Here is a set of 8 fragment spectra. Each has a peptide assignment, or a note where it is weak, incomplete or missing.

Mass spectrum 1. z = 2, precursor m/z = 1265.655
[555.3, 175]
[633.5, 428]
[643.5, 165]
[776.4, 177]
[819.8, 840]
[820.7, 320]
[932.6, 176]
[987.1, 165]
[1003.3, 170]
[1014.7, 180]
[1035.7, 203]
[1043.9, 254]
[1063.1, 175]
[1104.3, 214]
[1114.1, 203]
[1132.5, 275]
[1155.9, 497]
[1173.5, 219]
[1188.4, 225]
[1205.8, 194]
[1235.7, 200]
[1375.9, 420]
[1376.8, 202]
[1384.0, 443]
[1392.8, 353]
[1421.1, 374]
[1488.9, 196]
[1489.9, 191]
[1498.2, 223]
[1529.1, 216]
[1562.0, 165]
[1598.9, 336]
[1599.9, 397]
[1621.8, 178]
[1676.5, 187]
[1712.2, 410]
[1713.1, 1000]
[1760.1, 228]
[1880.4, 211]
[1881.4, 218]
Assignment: [Delta:H(2)C(2)]-FLTALAQDGVINEEALSVTELDR, low, 40%
Peak identities: 633.5 = y5 | 643.5 = b6 | 819.8 = y7 | 820.7 = y7 isotope | 932.6 = y8 | 1014.7 = a10 | 1132.5 = y10 | 1155.9 = b11 | 1375.9 = y12 | 1376.8 = y12 isotope | 1488.9 = y13 | 1489.9 = y13 isotope | 1598.9 = b15 | 1599.9 = b15 isotope | 1712.2 = b16 | 1760.1 = y16 | 1880.4 = b18-H2O | 1881.4 = b18-H2O isotope

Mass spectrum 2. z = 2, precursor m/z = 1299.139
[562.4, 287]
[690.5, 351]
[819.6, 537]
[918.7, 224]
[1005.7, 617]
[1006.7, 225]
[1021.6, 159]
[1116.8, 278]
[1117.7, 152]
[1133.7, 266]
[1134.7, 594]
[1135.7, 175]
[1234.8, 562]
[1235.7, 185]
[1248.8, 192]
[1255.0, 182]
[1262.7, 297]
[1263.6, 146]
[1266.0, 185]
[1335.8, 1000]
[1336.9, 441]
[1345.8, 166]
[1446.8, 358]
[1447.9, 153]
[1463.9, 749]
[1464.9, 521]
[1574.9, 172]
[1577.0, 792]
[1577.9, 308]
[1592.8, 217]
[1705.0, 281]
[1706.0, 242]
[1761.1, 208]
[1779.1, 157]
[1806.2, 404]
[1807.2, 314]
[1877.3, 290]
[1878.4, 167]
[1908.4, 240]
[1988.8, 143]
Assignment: N[Deamidated]GFSSVQATQLQTTQSVEGATGSAVK, high, 90%
Modifications: deamidation on N1
Matched intensity: 86%
Backbone bonds with an ion: 13 of 25
Order not fixed by the main ion series: N1-Q7, G19-A20, T21-K26
Peak identities: 562.4 = y6 | 690.5 = y8 | 819.6 = y9 | 918.7 = y10 | 1005.7 = y11 | 1006.7 = y11 isotope | 1021.6 = b10 | 1116.8 = b11-H2O or y12-NH3 | 1133.7 = y12 | 1134.7 = b11 | 1135.7 = b11 isotope | 1234.8 = y13 | 1235.7 = y13 isotope | 1262.7 = b12 | 1263.6 = b12 isotope | 1335.8 = y14 | 1336.9 = y14 isotope | 1345.8 = b13-H2O | 1446.8 = b14-H2O or y15-NH3 | 1463.9 = y15 | 1574.9 = b15-H2O | 1577.0 = y16 | 1577.9 = y16 isotope | 1592.8 = b15 | 1705.0 = y17 | 1706.0 = y17 isotope | 1761.1 = b17-H2O | 1779.1 = b17 | 1806.2 = y18 | 1807.2 = y18 isotope | 1877.3 = y19 | 1878.4 = y19 isotope

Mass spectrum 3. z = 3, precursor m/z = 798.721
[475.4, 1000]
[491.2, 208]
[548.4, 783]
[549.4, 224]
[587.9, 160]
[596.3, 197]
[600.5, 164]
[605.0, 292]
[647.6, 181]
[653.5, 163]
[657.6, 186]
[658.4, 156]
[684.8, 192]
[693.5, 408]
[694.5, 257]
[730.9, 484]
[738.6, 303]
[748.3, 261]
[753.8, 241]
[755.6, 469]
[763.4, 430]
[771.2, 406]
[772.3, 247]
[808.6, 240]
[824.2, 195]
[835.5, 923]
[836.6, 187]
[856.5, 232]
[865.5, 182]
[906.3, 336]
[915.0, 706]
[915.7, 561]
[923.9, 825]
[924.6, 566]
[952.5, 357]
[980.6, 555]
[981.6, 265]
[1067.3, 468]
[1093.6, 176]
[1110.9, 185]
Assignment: [Carbamidomethyl]-KGALETDNSNSSAQVSTVGQTSR, low, 40% / KGALETD[Carbamidomethyl]NSNSSAQVSTVGQTSR, very low, 15% / KGALE[Carbamidomethyl]TDNSNSSAQVSTVGQTSR, very low, 10% / K[Carbamidomethyl]GALETDNSNSSAQVSTVGQTSR, very low, 10%
Peak identities, taking the likeliest candidate: 491.2 = y4 | 548.4 = y5 | 549.4 = y5 isotope | 587.9 = b11++ | 647.6 = y6 | 730.9 = b14++ | 748.3 = y7 | 824.2 = b16++ | 835.5 = y8 | 836.6 = y8 isotope | 865.5 = b17-H2O++ | 923.9 = b18++ | 952.5 = b19++ | 1067.3 = b21++ | 1110.9 = b22++

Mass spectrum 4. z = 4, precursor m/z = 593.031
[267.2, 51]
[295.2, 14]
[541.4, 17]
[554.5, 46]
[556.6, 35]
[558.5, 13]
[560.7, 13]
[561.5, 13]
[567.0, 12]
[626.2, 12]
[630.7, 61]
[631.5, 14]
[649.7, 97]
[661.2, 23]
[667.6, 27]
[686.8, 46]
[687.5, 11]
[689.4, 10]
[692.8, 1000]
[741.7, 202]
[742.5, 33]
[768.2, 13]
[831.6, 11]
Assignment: FFE[Carbamidomethyl]ARPEDVNPPKEDYGSSK, very low, 10% / FFEARPED[Carbamidomethyl]VNPPKEDYGSSK, very low, 5% / FFEARPE[Carbamidomethyl]DVNPPKEDYGSSK, very low, 5%
Peak identities, taking the likeliest candidate: 267.2 = a2 | 554.5 = y10++ | 630.7 = y17+++ | 661.2 = y12++ | 692.8 = y18+++ | 741.7 = y19+++ or b19+++

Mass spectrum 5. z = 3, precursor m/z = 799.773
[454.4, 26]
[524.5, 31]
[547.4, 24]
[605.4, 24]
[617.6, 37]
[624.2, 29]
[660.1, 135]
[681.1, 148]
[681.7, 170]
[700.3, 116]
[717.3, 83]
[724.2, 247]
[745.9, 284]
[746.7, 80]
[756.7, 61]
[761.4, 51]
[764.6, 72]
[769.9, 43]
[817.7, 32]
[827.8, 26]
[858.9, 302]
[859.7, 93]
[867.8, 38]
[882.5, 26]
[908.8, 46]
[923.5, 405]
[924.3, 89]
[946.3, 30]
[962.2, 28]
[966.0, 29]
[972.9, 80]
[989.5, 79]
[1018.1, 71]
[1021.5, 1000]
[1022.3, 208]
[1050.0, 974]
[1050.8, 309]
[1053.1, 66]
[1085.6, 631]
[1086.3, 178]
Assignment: NLAGPVEIIGNIM[Oxidation]EISN[Deamidated]LLNKK, very low, 30% / NLAGPVEIIGNIM[Oxidation]EISNLLN[Deamidated]KK, very low, 30% / NLAGPVEIIGN[Deamidated]IM[Oxidation]EISNLLNKK, very low, 20%
Peak identities, taking the likeliest candidate: 681.7 = y18+++ | 717.3 = y12++ | 724.2 = y20+++ | 745.9 = y13++ | 817.7 = y7 | 858.9 = y15++ | 923.5 = y16++ | 1021.5 = y18++ | 1050.0 = y19++ | 1053.1 = b20-H2O++ | 1085.6 = y20++

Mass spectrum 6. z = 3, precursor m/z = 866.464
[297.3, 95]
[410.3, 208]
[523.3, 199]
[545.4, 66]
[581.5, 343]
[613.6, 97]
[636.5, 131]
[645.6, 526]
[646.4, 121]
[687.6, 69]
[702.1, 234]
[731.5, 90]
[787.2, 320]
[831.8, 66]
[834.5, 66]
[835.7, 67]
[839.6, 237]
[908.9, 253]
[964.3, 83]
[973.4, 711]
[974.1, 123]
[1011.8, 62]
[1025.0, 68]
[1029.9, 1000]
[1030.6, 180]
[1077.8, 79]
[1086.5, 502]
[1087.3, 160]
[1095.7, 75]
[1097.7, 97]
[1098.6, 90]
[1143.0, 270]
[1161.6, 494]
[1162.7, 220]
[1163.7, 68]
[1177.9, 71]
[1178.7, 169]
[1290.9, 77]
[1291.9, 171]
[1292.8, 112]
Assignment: no peptide assigned

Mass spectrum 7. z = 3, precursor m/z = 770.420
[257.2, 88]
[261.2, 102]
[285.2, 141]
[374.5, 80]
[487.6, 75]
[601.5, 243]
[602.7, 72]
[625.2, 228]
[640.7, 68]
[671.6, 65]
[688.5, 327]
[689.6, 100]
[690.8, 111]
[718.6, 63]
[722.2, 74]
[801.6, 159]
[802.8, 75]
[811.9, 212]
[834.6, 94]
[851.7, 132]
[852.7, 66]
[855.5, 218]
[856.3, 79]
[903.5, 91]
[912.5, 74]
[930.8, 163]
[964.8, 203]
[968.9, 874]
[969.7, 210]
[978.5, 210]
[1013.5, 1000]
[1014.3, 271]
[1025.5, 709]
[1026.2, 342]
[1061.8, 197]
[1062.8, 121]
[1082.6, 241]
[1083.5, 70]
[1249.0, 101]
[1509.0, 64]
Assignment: [Carbamidomethyl]-NLAGPVEIIGNIMEISNLLNK, low, 45% / NLAGPVE[Carbamidomethyl]IIGNIMEISNLLNK, very low, 10%
Peak identities, taking the likeliest candidate: 257.2 = a2 | 261.2 = y2 | 285.2 = b2 | 374.5 = y3 | 487.6 = y4 | 601.5 = y5 | 602.7 = y5 isotope | 625.2 = b12++ | 671.6 = y6-NH3 | 688.5 = y6 | 689.6 = y6 isotope | 690.8 = b13++ | 801.6 = y7 | 811.9 = b15++ | 834.6 = b8-NH3 | 851.7 = b8 | 852.7 = b8 isotope | 903.5 = b17-H2O++ | 930.8 = y8 | 964.8 = b9 | 968.9 = b18++ | 1013.5 = y19++ | 1025.5 = b19++ | 1061.8 = y9 | 1062.8 = y9 isotope | 1249.0 = b12 | 1509.0 = b14

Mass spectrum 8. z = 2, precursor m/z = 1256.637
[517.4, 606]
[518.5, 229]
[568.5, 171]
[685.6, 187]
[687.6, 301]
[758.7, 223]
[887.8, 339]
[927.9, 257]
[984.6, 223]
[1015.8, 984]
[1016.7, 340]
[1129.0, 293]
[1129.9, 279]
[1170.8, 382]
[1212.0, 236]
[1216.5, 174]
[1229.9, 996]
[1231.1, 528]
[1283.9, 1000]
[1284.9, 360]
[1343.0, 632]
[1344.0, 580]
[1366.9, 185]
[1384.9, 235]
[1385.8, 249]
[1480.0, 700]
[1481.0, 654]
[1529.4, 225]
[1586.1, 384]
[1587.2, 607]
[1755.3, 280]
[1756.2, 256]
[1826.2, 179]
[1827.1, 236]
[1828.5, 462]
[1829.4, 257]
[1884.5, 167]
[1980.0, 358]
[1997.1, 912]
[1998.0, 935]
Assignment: [Acetyl]-VEESVVNQGWITLQEAGINLDR, high, 85%
Modifications: acetylation on the N-terminus
Matched intensity: 72%
Backbone bonds with an ion: 11 of 21
Order not fixed by the main ion series: V1-V6, N7-Q8, G17-I18, N19-R22
Peak identities: 517.4 = y4 | 518.5 = y4 isotope | 568.5 = b5-H2O | 685.6 = b6 | 687.6 = y6 | 758.7 = y7 | 887.8 = y8 | 984.6 = b9 | 1015.8 = y9 | 1016.7 = y9 isotope | 1129.0 = y10 | 1170.8 = b10 | 1212.0 = y11-H2O | 1229.9 = y11 | 1231.1 = y11 isotope | 1283.9 = b11 | 1284.9 = b11 isotope | 1343.0 = y12 | 1344.0 = y12 isotope | 1366.9 = b12-H2O | 1384.9 = b12 | 1385.8 = b12 isotope | 1480.0 = b13-H2O | 1481.0 = b13-H2O isotope | 1586.1 = y14 | 1755.3 = b15 | 1756.2 = b15 isotope | 1826.2 = b16 | 1827.1 = b16 isotope

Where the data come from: Sample organism: Homo sapiens. BioID proximity biotinylation was used to map the in-cell neighbours of the invadopodia protein Tks5 in MDA-MB-231 breast cancer cells seeded on gelatin. Biotinylated proteins captured from cells expressing full-length Tks5-BirA*, PX-domain-deleted Tks5-BirA* (short form, not localized to invadopodia) or BirA* alone were compared by label-free quantification, with biological duplicates each injected three times. Digestion was done with trypsin. Recorded on LTQ Orbitrap Velos. Fragment m/z values are accurate only to about 0.5.